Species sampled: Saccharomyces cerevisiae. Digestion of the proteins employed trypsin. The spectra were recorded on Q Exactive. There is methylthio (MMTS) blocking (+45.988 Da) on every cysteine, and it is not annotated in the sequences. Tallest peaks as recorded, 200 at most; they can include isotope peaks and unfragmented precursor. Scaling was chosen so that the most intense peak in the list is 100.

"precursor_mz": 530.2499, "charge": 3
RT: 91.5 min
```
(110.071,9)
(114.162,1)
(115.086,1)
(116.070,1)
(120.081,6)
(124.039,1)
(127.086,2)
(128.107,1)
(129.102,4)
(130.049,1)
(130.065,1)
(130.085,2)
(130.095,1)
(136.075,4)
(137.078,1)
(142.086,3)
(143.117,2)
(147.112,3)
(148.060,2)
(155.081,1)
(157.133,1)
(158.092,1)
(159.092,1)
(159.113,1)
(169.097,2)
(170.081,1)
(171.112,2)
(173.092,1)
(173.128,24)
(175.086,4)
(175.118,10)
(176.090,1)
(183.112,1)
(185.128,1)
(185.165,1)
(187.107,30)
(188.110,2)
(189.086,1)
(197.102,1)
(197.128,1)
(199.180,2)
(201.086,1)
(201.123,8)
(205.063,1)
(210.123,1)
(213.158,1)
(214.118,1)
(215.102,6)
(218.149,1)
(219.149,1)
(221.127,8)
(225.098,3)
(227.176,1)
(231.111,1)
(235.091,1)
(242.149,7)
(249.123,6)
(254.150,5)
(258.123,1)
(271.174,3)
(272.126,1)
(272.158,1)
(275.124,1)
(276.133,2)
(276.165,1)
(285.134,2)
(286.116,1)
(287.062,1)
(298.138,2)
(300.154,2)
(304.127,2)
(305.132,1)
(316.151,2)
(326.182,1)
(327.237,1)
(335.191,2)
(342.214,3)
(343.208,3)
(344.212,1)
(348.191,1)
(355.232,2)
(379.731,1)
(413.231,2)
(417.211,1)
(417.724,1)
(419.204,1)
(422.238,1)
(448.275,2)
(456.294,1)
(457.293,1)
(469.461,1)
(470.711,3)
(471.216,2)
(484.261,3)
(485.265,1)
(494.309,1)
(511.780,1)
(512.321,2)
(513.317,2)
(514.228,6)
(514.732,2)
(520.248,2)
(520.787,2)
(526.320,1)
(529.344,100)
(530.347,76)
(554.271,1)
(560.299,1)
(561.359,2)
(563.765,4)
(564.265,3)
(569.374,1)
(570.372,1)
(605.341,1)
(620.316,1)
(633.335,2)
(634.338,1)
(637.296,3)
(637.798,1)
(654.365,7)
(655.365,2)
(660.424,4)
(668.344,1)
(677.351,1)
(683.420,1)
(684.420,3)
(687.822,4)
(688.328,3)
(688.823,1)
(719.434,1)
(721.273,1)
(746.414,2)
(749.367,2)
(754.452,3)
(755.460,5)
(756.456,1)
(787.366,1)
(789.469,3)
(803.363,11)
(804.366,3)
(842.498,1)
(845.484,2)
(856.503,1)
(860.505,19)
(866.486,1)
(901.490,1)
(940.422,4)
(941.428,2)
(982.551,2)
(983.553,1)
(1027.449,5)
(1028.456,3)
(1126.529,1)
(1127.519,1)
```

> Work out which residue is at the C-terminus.
Arginine [R].

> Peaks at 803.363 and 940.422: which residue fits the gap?
The spacing comes out at 137.059. That corresponds to histidine (H), residue mass 137.059.

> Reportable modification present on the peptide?
No modification to report.

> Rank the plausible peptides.
DVTFVSHCGIAHTR (99%)

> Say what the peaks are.
175.118,y1
276.165,y2
413.231,y3
484.261,y4
654.365,y6
803.363,y7
940.422,y8
470.711,y8^2
1027.449,y9
514.228,y9^2
1126.529,y10
563.765,y10^2
637.296,y11^2
687.822,y12^2
215.102,b2
316.151,b3
158.092,y1-17
298.138,b3-18
187.107,a2
242.149,int GIA
348.191,int VTF
110.071,immonium H
120.081,immonium F
188.110,a2+i
471.216,y8^2+i
485.265,y4+i
514.732,y9^2+i
564.265,y10^2+i
637.798,y11^2+i
655.365,y6+i
688.328,y12^2+i
688.823,y12^2+2i
804.366,y7+i
941.428,y8+i
1028.456,y9+i
Apparently also in the isolation window: TVAEVILSTK [z=2] - y1 147.112, b2 201.123, b3 272.158, y3 335.191, y4 448.275, y5 561.359, y6 660.424, y7 789.469, y8 860.505